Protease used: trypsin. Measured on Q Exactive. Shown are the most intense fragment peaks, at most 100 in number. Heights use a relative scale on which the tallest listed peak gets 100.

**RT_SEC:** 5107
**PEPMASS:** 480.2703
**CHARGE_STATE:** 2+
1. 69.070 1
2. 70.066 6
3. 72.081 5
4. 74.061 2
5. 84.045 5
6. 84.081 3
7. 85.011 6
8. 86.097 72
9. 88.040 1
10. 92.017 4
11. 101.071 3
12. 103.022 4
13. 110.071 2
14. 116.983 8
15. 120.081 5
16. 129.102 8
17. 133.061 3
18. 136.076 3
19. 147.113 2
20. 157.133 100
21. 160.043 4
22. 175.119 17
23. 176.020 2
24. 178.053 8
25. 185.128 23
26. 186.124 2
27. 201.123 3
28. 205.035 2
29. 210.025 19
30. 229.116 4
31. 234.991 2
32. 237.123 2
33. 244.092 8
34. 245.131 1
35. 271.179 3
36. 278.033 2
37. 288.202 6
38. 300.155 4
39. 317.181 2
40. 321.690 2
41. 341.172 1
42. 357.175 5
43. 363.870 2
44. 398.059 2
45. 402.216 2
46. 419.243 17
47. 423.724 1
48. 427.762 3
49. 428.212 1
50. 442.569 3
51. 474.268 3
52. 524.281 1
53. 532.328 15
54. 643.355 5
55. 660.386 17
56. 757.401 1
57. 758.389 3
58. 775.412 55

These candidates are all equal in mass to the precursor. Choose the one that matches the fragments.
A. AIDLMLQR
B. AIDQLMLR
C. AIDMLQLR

B, namely AIDQLMLR. The number of matched b and y ions is 5 for A, 9 for B and 6 for C.

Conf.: confident
Fragment annotation:
157.13 a2+
86.10 imm(L/I)
775.41 y6+
185.13 b2+
660.39 y5+
419.24 y3+
175.12 y1+
532.33 y4+
244.09 int DQ
288.20 y2+
357.18 int IDQ
84.05 imm(Q-NH3)
643.36 y5-NH3+
300.16 b3+
229.12 int ID
271.18 y2-NH3+
758.39 y6-NH3+
101.07 imm(Q)
201.12 int ID-CO
402.22 y3-NH3+
88.04 imm(D)
757.40 y6-H2O+
245.13 int LM
428.21 b4+